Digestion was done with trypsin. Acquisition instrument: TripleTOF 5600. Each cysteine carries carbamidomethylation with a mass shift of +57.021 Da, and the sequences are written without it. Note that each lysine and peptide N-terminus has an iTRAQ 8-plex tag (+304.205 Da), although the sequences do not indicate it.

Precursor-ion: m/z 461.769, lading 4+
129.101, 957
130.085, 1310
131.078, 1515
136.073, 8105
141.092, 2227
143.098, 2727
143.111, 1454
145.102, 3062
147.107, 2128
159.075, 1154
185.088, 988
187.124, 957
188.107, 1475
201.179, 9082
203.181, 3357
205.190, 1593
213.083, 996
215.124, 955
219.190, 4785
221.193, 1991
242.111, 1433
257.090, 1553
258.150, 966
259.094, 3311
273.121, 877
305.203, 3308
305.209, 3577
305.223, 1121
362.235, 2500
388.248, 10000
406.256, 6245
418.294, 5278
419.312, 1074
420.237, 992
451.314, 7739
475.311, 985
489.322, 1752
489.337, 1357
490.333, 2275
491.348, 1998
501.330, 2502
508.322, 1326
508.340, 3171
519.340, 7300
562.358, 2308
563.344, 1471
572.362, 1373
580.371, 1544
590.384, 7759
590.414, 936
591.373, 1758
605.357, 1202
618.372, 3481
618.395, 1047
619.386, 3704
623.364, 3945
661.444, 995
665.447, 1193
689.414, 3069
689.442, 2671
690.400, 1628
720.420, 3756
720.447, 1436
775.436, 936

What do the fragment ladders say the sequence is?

The precursor m/z of 461.769 at charge 4+ translates to a neutral mass of 1843.047 Da.

The y ions, taken from the C-terminus, build up from water plus a proton (19.018):
y1 451.314: +432.296 = K(+304.21)
y2 508.340: +57.026 = G
y3 623.364: +115.024 = D
y4 720.420: +97.056 = P
Final y -> MH+: 1123.63 = an open gap

b ladder from the N-terminus, baseline proton = 1.007:
b1 406.256: +405.249 = T with the terminal +304.21
b2 519.340: +113.084 = L/I
b3 590.384: +71.044 = A
b4 689.442: +99.058 = V

Joining the ladders at b 689.442 and y 720.420: 435.20 = an open gap

These steps get as far as TLAV[gap 435.20]PDGK, leaving the gaps open. I and L are not distinguished.

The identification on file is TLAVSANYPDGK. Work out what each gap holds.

435.20: SANY, 435.175 by calculation
Whole peptide: calculated 1843.030 Da, measured 1843.047.

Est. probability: 0.99
Peaks accounted for:
451.314	y1+
508.340	y2+
623.364	y3+
720.420	y4+
406.256	b1+
519.340	b2+
590.384	b3+
689.442	b4+
605.357	y3-H2O+
501.330	b2-H2O+
572.362	b3-H2O+
491.348	a2+
136.073	immonium Y
305.209	tag ion